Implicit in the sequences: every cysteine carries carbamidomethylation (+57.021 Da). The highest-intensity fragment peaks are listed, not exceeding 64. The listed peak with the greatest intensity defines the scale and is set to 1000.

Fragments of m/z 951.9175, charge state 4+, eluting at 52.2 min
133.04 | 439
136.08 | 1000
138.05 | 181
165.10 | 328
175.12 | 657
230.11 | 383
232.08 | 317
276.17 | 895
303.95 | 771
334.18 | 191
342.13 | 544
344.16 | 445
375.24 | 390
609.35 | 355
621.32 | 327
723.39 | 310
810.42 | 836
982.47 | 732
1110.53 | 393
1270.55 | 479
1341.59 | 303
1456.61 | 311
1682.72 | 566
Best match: LSSSFVITQNMFCAGYDSNPEDACQGDSGGPHVTR
How sure: 0.90
Mods: only the fixed ones
Monoisotopic mass: 3803.6250 Da
Precursor error: +4.2 ppm
Intensity explained: 89%
Protein's organism: Equus caballus
Precursor neutral mass: 3803.641 Da
Order not fixed by the main ion series: L1-V6, I7-N19, P20-E21, G26-D27, P31-H32
Fragment matches:
133.04 | 439 Imm-C(cam)
136.08 | 1000 Imm-Y
138.05 | 181 unassigned
165.10 | 328 unassigned
175.12 | 657 y1
230.11 | 383 int TQ
232.08 | 317 int CA
276.17 | 895 y2
303.95 | 771 unassigned
334.18 | 191 int SFV
342.13 | 544 int PED
344.16 | 445 int TQN
375.24 | 390 y3
609.35 | 355 y5
621.32 | 327 b6
723.39 | 310 y7
810.42 | 836 y8
982.47 | 732 y10
1110.53 | 393 y11
1270.55 | 479 y12
1341.59 | 303 y13
1456.61 | 311 y14
1682.72 | 566 y16

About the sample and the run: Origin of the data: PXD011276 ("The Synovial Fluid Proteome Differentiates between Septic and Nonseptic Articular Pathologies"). Organism: Equus caballus. Sample conditions: material: synovial fluid; health: osteochondrosis; extract: ProteoMiner low-abundance protein enrichment, on-bead tryptic digest. Protease used: trypsin. The instrument was Q Exactive.